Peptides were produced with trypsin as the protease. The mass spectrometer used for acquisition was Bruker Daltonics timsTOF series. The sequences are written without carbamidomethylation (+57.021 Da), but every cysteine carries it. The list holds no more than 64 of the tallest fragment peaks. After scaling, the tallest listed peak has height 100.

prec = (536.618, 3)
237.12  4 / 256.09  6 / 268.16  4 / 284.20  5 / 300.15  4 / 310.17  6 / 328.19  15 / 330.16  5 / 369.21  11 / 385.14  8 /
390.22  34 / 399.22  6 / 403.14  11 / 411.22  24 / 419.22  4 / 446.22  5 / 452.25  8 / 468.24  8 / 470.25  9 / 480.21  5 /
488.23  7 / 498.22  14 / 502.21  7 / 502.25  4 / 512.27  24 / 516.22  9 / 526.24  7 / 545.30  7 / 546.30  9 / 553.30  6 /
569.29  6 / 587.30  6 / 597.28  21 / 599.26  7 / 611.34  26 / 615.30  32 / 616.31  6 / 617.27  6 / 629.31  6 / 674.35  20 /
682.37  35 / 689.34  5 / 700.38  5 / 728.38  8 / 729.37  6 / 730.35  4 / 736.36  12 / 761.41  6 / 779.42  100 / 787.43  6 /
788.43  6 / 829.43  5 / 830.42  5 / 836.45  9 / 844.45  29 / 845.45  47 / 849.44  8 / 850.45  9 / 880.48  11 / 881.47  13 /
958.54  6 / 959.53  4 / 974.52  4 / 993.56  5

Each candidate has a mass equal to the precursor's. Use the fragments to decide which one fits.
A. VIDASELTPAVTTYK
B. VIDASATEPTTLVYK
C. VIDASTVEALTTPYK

The answer is A.

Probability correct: 99%
Peak annotations: int PAV (268.16); int IDA (300.15); y2 (310.17); b3 (328.19); int TPAV (369.21); y7 2+ (390.22); b4 (399.22); int DASE (403.14); y3 (411.22); b5-H2O (468.24); y4 (512.27); a6 (587.30); b6-H2O (597.28); y5 (611.34); b6 (615.30); y6 (682.37); y13-H2O 2+ (689.34); b7 (728.38); y7-H2O (761.41); y7 (779.42); b8 (829.43); y8 (880.48); y9 (993.56)